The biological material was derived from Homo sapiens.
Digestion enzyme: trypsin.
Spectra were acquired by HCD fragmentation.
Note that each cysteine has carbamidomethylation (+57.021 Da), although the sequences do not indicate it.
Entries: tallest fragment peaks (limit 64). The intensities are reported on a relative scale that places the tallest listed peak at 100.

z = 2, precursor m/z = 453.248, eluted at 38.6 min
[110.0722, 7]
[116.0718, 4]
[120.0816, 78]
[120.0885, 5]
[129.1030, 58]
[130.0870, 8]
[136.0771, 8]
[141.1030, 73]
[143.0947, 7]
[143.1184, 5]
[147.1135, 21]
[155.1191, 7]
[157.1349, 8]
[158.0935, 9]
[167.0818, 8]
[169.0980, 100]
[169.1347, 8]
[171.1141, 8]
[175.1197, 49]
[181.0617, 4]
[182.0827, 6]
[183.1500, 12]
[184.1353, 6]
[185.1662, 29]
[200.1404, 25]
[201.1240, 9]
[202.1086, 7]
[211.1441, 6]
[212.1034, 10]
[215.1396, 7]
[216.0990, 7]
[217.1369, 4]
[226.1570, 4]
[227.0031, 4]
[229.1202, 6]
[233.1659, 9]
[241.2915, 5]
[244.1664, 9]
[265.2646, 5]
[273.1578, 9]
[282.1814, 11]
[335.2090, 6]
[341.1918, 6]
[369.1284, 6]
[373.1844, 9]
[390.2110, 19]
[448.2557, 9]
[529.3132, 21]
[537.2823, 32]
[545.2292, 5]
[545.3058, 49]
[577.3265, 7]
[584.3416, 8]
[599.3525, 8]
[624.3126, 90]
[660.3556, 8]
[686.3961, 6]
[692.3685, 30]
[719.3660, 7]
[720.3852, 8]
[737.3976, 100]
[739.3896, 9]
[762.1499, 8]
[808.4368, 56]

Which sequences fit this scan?
PALSFSQR
Confidence in the match: 0.99

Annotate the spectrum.
ion	m/z
imm F	120.0816
a2	141.1030
y1-NH3	158.0935
b2	169.0980
y1	175.1197
int. LS	201.1240
int. SQ	216.0990
b3	282.1814
y3-NH3	373.1844
y3	390.2110
y4	537.2823
y5	624.3126
y6	737.3976
y7	808.4368

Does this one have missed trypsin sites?
None present.

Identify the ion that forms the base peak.
m/z 737.3976 = y6; the last 6 residues (LSFSQR), charge 1+.